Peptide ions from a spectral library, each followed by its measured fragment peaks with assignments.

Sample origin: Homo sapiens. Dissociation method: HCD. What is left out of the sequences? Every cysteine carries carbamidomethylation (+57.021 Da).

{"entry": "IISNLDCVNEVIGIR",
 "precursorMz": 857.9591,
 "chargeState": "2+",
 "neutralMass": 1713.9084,
 "MZ": [101.0714, 110.0718, 120.0812, 129.1028, 136.0758, 137.1170, 147.1135, 155.0818, 155.1276, 156.0770, 157.1337, 169.1341, 173.1287, 175.1189, 183.1493, 185.1283, 185.1655, 187.1081, 187.1445, 197.1279, 199.1094, 199.1810, 201.1234, 202.0825, 207.1132, 213.1605, 216.0985, 227.1017, 227.1759, 228.1346, 229.1185, 242.1503, 244.0937, 268.1650, 286.1761, 315.1674, 340.1873, 345.2268, 375.2116, 428.2520, 445.2114, 458.3078, 485.2093, 557.3765, 558.2961, 666.3217, 695.3310, 758.4044, 800.4628, 801.4410, 801.9056, 849.4375, 860.4565, 899.5275, 1059.5675, 1060.5581, 1063.5365, 1150.5745, 1163.5530, 1174.5956, 1207.5883, 1287.6571, 1488.7253, 1489.7416],
 "rel": [22, 47, 73, 18, 63, 36, 10, 10, 29, 18, 38, 10, 72, 43, 20, 75, 19, 20, 15, 16, 14, 100, 42, 45, 59, 20, 10, 38, 50, 18, 16, 19, 20, 41, 24, 32, 34, 53, 24, 17, 18, 27, 22, 22, 17, 22, 19, 22, 63, 21, 18, 17, 20, 21, 35, 21, 24, 22, 17, 64, 17, 19, 18, 21],
 "assignment": ["", "", "", "", "", "", "", "", "", "", "", "", "", "y1+", "", "", "", "", "", "", "", "a2+", "", "", "", "", "", "", "b2+", "", "", "", "", "", "", "ISN internal", "", "y3+", "", "b4+", "", "y4+", "", "y5+", "", "", "", "", "y7+", "", "", "prec-NH3++", "", "y8+", "y9+", "", "", "", "", "y10+", "", "y11+", "y13+", "y13+ 13C"]}
P(correct): 0.90